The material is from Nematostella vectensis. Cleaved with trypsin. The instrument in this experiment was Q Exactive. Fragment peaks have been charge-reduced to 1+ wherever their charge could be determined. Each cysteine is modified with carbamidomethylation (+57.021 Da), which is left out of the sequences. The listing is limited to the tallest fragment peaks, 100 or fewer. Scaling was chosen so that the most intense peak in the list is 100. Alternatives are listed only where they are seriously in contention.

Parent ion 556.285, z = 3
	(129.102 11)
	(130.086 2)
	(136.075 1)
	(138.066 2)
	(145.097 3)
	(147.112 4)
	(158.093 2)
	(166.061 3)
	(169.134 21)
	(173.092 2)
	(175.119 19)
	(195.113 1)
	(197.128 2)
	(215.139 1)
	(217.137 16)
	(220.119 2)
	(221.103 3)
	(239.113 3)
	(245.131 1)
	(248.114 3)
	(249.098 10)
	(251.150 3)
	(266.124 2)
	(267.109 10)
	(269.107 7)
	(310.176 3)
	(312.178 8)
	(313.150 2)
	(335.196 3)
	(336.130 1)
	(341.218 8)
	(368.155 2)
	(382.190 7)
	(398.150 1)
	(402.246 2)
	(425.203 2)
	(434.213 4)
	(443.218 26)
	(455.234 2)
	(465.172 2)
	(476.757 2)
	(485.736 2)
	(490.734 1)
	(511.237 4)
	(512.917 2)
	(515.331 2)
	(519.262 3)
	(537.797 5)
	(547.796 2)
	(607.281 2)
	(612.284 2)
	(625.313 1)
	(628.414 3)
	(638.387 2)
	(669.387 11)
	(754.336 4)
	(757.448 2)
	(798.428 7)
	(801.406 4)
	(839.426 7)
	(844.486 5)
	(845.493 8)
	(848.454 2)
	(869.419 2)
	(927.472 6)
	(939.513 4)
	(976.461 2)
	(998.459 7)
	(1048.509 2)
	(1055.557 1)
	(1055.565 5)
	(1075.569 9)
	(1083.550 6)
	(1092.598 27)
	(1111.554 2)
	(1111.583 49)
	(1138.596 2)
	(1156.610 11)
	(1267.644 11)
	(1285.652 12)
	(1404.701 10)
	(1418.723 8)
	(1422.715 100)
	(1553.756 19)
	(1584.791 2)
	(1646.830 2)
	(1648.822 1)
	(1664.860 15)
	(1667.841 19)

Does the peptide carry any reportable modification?
None to report.

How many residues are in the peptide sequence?
13 residues.

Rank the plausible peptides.
1) LMHETKEELLMHR, 99%

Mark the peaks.
y11 = 1422.715, y3 = 443.218, y1 = 175.119, y12 = 1553.756, a2 = 217.137, y10 = 1285.652, y10-18 = 1267.644, y9 = 1156.610, y5 = 669.387, int HE = 267.109, y11-18 = 1404.701, int HE-18 = 249.098, y2 = 312.178, b3 = 382.190, y6 = 798.428, int MH = 269.107, b8 = 998.459, a9 = 1083.550, y7 = 927.472, y8 = 1055.565, b4 = 511.237, int HE-28 = 239.113, y5^2 = 335.196, int HET = 368.155, y7-18^2 = 455.234, b9 = 1111.554, b5 = 612.284, b7 = 869.419, y1-17 = 158.093, y9-18 = 1138.596, b8-18^2 = 490.734, int MHE = 398.150, b2 = 245.131

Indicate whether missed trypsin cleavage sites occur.
After K6; 1 in total.